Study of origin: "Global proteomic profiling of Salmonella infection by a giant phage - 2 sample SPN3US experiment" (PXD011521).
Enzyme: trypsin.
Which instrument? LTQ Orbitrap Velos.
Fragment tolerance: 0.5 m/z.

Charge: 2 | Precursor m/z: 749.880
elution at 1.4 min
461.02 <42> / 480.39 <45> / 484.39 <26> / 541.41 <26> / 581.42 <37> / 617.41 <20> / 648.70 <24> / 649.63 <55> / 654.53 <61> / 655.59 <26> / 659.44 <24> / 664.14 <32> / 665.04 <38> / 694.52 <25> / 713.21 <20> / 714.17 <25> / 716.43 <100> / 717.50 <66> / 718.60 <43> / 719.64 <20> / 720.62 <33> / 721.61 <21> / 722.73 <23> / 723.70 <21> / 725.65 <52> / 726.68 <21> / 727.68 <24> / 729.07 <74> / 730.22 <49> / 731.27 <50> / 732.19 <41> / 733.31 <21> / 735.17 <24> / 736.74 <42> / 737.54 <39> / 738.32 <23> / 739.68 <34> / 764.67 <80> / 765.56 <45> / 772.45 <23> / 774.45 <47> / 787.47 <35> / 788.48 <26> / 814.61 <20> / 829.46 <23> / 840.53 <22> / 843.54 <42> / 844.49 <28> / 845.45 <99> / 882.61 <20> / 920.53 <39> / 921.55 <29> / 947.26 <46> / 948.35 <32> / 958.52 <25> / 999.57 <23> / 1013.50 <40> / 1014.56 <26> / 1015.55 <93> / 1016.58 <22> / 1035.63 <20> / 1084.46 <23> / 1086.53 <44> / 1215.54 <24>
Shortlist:
  VAIEAGIADYWYK [99%]
Matched intensity: 25%
Residues whose order the peaks leave open: V1-A2, Y10-K13
Assigned peaks:
461.02 <42> ? / 480.39 <45> ? / 484.39 <26> b5 / 541.41 <26> b6 / 581.42 <37> ? / 617.41 <20> ? / 648.70 <24> ? / 649.63 <55> ? / 654.53 <61> b7 / 655.59 <26> b7 isotope / 659.44 <24> y4 / 664.14 <32> ? / 665.04 <38> y11^2 / 694.52 <25> ? / 713.21 <20> ? / 714.17 <25> ? / 716.43 <100> ? / 717.50 <66> ? / 718.60 <43> ? / 719.64 <20> ? / 720.62 <33> ? / 721.61 <21> ? / 722.73 <23> ? / 723.70 <21> ? / 725.65 <52> ? / 726.68 <21> ? / 727.68 <24> ? / 729.07 <74> ? / 730.22 <49> ? / 731.27 <50> ? / 732.19 <41> ? / 733.31 <21> ? / 735.17 <24> ? / 736.74 <42> ? / 737.54 <39> ? / 738.32 <23> ? / 739.68 <34> ? / 764.67 <80> ? / 765.56 <45> ? / 772.45 <23> ? / 774.45 <47> y5 / 787.47 <35> ? / 788.48 <26> ? / 814.61 <20> ? / 829.46 <23> ? / 840.53 <22> b9 / 843.54 <42> ? / 844.49 <28> ? / 845.45 <99> y6 / 882.61 <20> ? / 920.53 <39> ? / 921.55 <29> ? / 947.26 <46> ? / 948.35 <32> ? / 958.52 <25> y7 / 999.57 <23> ? / 1013.50 <40> ? / 1014.56 <26> ? / 1015.55 <93> y8 / 1016.58 <22> y8 isotope / 1035.63 <20> ? / 1084.46 <23> ? / 1086.53 <44> y9 / 1215.54 <24> y10